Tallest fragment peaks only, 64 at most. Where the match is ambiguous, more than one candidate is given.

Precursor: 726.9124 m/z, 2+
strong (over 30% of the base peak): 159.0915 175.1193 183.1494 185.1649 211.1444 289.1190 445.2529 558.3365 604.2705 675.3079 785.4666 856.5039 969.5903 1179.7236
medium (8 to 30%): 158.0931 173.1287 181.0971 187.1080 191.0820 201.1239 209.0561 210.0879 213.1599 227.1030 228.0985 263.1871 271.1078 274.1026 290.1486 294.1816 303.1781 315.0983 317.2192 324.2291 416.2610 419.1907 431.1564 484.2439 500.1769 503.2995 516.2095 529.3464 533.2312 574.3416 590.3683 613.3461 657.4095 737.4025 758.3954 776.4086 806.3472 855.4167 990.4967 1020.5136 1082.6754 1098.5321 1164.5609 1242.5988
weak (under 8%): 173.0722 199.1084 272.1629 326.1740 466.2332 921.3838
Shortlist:
1) DGTPLLAQQLLQR	99%
PTMs: none | Monoisotopic mass: 1451.8096 Da | Error: +0.4 ppm | Observed mass: 1451.810 Da | Stretches of unproven order: D1-T3
Peaks accounted for: y(1)-17 = 158.0931, y(1) = 175.1193, b(3) = 274.1026, y(2) = 303.1781, internal PLL = 324.2291, y(3) = 416.2610, b(5)-18 = 466.2332, b(5) = 484.2439, y(4) = 529.3464, y(10)^2 = 590.3683, y(5) = 657.4095, y(6) = 785.4666, y(7) = 856.5039, y(8) = 969.5903, y(9) = 1082.6754, y(10) = 1179.7236

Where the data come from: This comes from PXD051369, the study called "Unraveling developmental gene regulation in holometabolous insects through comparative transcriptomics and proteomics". Sample organism: Bombyx mori. Sample conditions: material: whole animal; time: egg, freshly laid (white); stage: egg. The protein sample was treated with trypsin for digestion. Instrument and fragmentation method: Orbitrap Exploris 480, HCD.